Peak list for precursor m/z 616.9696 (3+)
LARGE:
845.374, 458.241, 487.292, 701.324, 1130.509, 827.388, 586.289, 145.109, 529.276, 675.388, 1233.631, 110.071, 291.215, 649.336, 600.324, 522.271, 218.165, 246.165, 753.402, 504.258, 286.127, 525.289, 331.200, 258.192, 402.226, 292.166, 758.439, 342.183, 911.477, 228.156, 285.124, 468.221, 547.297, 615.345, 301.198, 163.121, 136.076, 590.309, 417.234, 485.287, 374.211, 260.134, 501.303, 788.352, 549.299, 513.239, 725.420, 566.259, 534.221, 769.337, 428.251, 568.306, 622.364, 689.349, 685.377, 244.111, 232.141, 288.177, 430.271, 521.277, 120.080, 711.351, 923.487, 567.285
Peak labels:
  145.109 tag ion
  218.165 a1
  458.241 b3
  529.276 b4
  586.289 b5
  701.324 b6
  788.352 b7
  845.374 b8
  1130.509 b11
Candidate: (+144.10)-TPDAGDSGLDGVVSQSLS
ID confidence: 90%
Elemental formula: C73[13C]3H125N20[15N]O32 | Mass error: -0.0 ppm | Backbone bonds with an ion: 7 of 17

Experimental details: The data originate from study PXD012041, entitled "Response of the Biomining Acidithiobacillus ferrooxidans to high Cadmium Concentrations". Organism: Acidithiobacillus ferrooxidans ATCC 53993. Sample conditions: strain: ATCC 53993; material: cells; itraq mix: control (114), adapted to 100 mM CdSO4 (115), 60 min shock in 75 mM CdSO4 (116). The peptides come from proteins digested with trypsin. The data come from TripleTOF 5600.